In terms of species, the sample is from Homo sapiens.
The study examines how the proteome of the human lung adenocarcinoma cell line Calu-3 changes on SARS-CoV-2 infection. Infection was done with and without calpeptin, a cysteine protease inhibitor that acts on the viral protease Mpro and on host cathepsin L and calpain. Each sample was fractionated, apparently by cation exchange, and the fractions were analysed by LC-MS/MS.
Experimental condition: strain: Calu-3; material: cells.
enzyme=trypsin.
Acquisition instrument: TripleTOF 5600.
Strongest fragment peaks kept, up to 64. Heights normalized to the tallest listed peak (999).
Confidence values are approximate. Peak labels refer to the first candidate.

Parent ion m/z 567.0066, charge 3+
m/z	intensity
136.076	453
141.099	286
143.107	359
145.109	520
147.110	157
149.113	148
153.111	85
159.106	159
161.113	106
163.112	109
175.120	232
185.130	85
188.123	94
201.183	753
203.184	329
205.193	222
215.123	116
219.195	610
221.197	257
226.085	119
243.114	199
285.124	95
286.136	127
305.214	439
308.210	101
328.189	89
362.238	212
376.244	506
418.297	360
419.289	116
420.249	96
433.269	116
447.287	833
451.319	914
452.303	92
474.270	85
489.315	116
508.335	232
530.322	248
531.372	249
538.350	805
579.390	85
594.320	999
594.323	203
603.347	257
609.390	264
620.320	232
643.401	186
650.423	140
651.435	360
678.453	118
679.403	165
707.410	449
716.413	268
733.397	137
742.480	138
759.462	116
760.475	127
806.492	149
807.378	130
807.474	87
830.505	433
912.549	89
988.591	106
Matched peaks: 451.319: y1 +K(+304.21), 538.350: y2 +S, 651.435: y3 +L, 447.287: b2 +(+304.21)-AA, 594.323: b3 +M(+15.99), 707.410: b4 +I, 530.322: b3-CH4SO, 742.480: b5-CH4SO, 419.289: a2, 305.214: intact tag
Interpretation: (+304.21)-AAM(+15.99)IVNQLSK(+304.21), 99%
Modified residues: an iTRAQ 8-plex tag on the N-terminus, oxidation on M3 and an iTRAQ 8-plex tag on K10
Error: +1.2 ppm
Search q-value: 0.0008
Protein: Junction plakoglobin (JUP, P14923)
Neutral mass: 1697.998 Da
Order not fixed by the main ion series: A1-A2, V5-Q7